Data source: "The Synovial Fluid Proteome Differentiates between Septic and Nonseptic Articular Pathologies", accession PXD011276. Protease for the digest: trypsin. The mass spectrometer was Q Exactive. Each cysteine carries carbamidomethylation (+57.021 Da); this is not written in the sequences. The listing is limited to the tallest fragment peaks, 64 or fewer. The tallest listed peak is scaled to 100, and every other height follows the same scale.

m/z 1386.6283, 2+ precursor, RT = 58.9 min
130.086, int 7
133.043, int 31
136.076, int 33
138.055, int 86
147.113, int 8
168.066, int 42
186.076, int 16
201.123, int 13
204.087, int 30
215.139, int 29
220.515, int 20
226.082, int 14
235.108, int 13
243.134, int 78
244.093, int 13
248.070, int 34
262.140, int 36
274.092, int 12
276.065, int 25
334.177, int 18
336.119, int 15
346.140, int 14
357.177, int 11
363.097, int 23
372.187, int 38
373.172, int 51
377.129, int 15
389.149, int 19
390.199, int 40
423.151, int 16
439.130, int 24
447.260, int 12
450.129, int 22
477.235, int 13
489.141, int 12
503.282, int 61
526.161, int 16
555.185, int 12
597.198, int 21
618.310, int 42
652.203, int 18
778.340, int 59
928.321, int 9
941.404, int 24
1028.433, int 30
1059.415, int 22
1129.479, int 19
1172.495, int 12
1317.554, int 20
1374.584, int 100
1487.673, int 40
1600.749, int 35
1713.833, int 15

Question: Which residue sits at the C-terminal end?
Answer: Lysine (K)

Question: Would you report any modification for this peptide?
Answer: No modification to report.

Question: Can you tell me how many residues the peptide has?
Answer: Its length is 24 residues.

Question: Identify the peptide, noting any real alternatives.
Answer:
#1 IEFSCSDGYILIGSTTSYCDIQDK: 99%

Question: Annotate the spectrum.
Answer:
130.086	y1-17
133.043	immonium C(cam)
136.076	immonium Y
147.113	y1
215.139	a2
235.108	int FS
243.134	b2
244.093	int QD
248.070	int SC
262.140	y2
276.065	int CD
334.177	int GYI
336.119	int DGY
357.177	int DIQ
363.097	int CSD
372.187	b3-18
373.172	y3-17
389.149	int CDI
390.199	b3
423.151	int SDGY
439.130	int YCD
447.260	int GYIL
450.129	int SCSD
477.235	b4
503.282	y4
526.161	int SYCD
618.310	y5
778.340	y6
941.404	y7
1028.433	y8
1059.415	b9
1129.479	y9
1172.495	b10
1317.554	y11
1374.584	y12
1487.673	y13
1600.749	y14
1713.833	y15

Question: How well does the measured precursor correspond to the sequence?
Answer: With a calculated m/z of 1386.6226, the error comes to +4.1 ppm.

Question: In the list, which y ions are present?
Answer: y1, y2, y4, y5, y6, y7, y8, y9, y11, y12, y13, y14 and y15.